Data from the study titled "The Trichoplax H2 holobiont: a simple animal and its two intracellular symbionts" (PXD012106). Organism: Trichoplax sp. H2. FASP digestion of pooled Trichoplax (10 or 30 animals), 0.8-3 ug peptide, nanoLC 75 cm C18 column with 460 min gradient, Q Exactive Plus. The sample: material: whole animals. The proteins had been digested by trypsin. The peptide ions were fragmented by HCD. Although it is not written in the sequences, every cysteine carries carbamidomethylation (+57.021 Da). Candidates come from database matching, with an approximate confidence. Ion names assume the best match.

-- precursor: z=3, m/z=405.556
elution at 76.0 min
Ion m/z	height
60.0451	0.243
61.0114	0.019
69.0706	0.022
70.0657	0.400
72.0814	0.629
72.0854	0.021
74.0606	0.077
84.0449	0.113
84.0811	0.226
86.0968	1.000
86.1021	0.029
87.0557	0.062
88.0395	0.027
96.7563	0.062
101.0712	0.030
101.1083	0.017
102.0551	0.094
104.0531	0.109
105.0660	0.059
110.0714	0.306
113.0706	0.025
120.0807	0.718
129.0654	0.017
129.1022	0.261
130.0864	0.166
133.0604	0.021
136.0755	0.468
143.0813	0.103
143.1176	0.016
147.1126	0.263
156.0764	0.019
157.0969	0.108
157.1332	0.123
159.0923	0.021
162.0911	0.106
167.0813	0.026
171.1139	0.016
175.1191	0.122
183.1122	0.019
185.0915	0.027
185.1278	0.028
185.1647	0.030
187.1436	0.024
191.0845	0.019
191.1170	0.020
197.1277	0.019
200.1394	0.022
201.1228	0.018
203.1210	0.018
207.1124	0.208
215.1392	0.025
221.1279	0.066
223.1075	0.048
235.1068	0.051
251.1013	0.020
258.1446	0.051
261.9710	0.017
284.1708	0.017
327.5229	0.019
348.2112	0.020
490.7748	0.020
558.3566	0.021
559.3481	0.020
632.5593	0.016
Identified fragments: 60.0451: S immonium; 70.0657: P immonium; 74.0606: y1++; 84.0449: Q-NH3 immonium; 84.0811: K-NH3 immonium; 86.0968: L/I immonium; 101.0712: Q immonium; 101.1083: K immonium; 110.0714: H immonium; 120.0807: F immonium; 129.1022: y1-H2O+; 130.0864: y1-NH3+; 147.1126: y1+; 157.0969: SP-CO internal; 167.0813: SP-H2O internal; 185.0915: SP internal; 187.1436: y3++; 207.1124: a2+; 235.1068: b2+; 327.5229: y9+++; 348.2112: y6++; 490.7748: y9++; 558.3566: y5+
Match: FSPSTHGQLLK
Confidence: 0.90
Other possibilities: n/a
Formula: C55H87N15O16
Calculated monoisotopic mass: 1213.6455 Da
Bonds covered: 5 of 10
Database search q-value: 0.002
From protein: tRNA (cytosine(34)-C(5))-methyltransferase (TRIADDRAFT_19981, B3RJG2)